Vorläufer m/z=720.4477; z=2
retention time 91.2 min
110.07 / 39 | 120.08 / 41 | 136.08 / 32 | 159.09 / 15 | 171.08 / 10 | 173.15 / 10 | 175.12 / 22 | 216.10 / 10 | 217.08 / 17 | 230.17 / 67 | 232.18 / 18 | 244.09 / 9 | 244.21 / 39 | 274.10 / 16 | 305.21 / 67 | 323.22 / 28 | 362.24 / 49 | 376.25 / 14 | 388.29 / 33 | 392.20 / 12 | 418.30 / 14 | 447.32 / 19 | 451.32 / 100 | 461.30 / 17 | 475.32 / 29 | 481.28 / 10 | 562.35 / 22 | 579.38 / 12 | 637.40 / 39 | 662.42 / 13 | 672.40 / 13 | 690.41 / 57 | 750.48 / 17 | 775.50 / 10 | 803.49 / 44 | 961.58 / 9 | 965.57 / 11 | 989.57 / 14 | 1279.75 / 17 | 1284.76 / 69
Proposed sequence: (tmtpro)-GISQLWK(tmtpro)
Probability: 99%
Calculated mass: 1438.8793 Da; Mass error: +1.1 ppm; Share of listed intensity explained: 49%; Cleavages seen: 6 of 6; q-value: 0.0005; Residues whose order the peaks leave open: none
Ions assigned:
ion	m/z
immonium W	159.09
tag ion	305.21
b1	362.24
a2	447.32
y1	451.32
b2	475.32
b3	562.35
y2	637.40
a4	662.42
b4-H2O	672.40
b4	690.41
y3	750.48
a5	775.50
b5	803.49
a6	961.58
y5	965.57
b6	989.57

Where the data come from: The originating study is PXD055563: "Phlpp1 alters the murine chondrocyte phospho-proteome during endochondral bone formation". The sample was sourced from Mus musculus. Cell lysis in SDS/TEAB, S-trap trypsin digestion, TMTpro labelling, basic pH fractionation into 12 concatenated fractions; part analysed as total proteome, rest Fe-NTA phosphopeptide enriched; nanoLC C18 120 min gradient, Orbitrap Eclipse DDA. Experimental condition: material: chondrocytes; extract: total protein (unenriched); fraction: 09. enzyme=trypsin.